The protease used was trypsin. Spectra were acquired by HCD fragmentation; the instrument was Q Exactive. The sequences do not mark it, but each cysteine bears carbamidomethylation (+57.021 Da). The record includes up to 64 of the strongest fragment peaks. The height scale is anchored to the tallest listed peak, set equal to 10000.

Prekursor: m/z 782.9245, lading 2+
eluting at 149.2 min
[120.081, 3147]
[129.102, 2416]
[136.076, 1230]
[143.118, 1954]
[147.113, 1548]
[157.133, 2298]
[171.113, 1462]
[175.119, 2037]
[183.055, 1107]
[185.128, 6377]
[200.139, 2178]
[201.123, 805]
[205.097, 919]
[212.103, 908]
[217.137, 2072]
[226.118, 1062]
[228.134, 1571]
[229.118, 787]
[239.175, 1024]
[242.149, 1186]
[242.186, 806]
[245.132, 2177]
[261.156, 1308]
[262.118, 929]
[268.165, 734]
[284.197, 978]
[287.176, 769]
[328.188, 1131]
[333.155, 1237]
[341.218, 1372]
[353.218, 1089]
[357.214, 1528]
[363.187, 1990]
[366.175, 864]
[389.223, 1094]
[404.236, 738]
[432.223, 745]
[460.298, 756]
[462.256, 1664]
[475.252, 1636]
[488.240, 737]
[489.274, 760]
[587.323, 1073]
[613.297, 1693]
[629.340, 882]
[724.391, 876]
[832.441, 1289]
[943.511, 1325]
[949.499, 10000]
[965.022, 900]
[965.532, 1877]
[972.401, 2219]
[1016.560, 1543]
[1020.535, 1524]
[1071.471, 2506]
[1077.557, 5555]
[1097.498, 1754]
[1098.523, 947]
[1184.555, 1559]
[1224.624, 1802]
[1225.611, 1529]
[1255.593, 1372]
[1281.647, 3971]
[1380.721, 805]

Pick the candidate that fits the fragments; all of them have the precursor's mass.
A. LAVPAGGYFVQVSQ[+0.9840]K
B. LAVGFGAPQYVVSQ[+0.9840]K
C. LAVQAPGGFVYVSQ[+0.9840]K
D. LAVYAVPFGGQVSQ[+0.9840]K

B.

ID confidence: 98%
Ions assigned: 120.08 (immonium F); 129.10 (y1-H2O); 136.08 (immonium Y); 143.12 (int. AV-CO); 147.11 (y1); 157.13 (a2); 171.11 (int. AV); 185.13 (b2); 205.10 (int. GF); 226.12 (int. PQ); 228.13 (int. AVG); 262.12 (int. GFG); 284.20 (b3); 333.16 (int. GFGA); 341.22 (b4); 363.19 (y3); 462.26 (y4); 475.25 (y8++); 587.32 (int. PQYVV); 724.39 (y6); 949.50 (y8); 1020.54 (y9); 1077.56 (y10); 1224.62 (y11); 1281.65 (y12); 1380.72 (y13)